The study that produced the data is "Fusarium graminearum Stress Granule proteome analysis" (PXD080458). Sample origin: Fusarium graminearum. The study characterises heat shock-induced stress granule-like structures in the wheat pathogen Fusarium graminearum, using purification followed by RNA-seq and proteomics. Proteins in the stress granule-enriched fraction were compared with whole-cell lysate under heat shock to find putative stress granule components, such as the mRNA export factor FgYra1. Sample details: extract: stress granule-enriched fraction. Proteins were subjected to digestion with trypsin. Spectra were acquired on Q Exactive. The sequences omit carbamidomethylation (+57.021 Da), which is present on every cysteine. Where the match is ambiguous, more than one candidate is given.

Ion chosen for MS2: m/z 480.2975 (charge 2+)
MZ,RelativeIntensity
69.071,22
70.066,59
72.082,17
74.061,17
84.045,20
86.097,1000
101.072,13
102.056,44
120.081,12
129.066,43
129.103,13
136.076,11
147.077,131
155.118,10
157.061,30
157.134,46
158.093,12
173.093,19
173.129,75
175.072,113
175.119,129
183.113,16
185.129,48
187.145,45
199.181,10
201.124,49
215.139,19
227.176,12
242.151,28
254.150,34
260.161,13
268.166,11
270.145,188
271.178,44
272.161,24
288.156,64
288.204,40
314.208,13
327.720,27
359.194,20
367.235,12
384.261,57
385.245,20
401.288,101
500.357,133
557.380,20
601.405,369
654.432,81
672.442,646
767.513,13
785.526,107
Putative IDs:
1. SSIATVLLR 99%
Mods: none
Calculated monoisotopic mass: 958.5811 Da
Error: -0.7 ppm
Intensity explained: 91%
Backbone bonds with an ion: 7 of 8
Measured neutral mass: 958.580 Da
Residues the ladder does not order: none
Identified fragments: 175.119 -> y(1), 288.204 -> y(2), 401.288 -> y(3), 500.357 -> y(4), 601.405 -> y(5), 672.442 -> y(6), 785.526 -> y(7), 175.072 -> b(2), 288.156 -> b(3), 359.194 -> b(4), 158.093 -> y(1)-NH3, 271.178 -> y(2)-NH3, 384.261 -> y(3)-NH3, 654.432 -> y(6)-H2O, 327.720 -> y(6)-H2O++, 767.513 -> y(7)-H2O, 157.061 -> b(2)-H2O, 270.145 -> b(3)-H2O, 147.077 -> a(2), 260.161 -> a(3), 157.134 -> int IA-CO, 173.093 -> int AT, 173.129 -> int SI-CO, 183.113 -> int SI-H2O, 185.129 -> int IA, 199.181 -> int LL-CO, 201.124 -> int SI, 227.176 -> int LL, 254.150 -> int SIA-H2O, 272.161 -> int SIA, 314.208 -> int TVL, 385.245 -> int IATV, 72.082 -> imm(V), 74.061 -> imm(T), 86.097 -> imm(L/I)